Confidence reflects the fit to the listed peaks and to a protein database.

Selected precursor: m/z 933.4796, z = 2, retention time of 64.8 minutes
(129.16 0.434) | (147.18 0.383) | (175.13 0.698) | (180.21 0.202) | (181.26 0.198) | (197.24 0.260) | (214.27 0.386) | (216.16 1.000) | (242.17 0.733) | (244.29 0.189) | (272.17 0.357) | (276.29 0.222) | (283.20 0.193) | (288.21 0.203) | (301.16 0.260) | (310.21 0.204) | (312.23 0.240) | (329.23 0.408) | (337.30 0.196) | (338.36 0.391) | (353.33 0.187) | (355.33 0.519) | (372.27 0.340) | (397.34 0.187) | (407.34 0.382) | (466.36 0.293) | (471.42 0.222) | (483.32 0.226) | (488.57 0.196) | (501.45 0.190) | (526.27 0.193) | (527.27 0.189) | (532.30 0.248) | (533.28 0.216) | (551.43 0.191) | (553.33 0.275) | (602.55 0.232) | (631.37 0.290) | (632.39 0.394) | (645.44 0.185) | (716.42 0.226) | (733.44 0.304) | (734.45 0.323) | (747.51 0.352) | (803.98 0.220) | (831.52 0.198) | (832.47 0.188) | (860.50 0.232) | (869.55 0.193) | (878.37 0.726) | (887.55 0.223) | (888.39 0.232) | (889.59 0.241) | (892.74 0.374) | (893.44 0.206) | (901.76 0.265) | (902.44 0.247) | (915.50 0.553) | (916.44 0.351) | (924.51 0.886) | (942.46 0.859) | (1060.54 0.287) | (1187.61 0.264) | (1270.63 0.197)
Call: QLIQLNTLPEM(ox)EQHR
Est. probability: 0.99
Close rivals: n/a
Calculated mass: 1864.9465 Da; Backbone bonds with an ion: 9 of 14; Measured neutral mass: 1864.945 Da; Stretches of unproven order: N6-L8, P9-E10, M11-Q13
Fragment ions:
* 924.51 = precursor-H2O++
* 942.46 = y7+
* 242.17 = b2+
* 175.13 = y1+
* 355.33 = b3+
* 214.27 = a2+
* 466.36 = b4-NH3+
* 312.23 = y2+
* 483.32 = b4+
* 716.42 = y5+
* 1270.63 = y10+
* 337.30 = b3-H2O+
* 869.55 = y14++

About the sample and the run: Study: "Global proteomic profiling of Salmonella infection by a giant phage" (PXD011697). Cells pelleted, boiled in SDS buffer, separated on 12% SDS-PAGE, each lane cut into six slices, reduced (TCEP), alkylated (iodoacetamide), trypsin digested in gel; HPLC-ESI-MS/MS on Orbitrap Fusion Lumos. Experimental condition: organism: Salmonella enterica serovar Typhimurium; material: cells; medium: M9CA medium with glucose. Enzyme used for proteolysis: trypsin. The instrument in this experiment was Orbitrap Fusion Lumos. Low-resolution MS/MS; allow 0.5 m/z on fragment masses.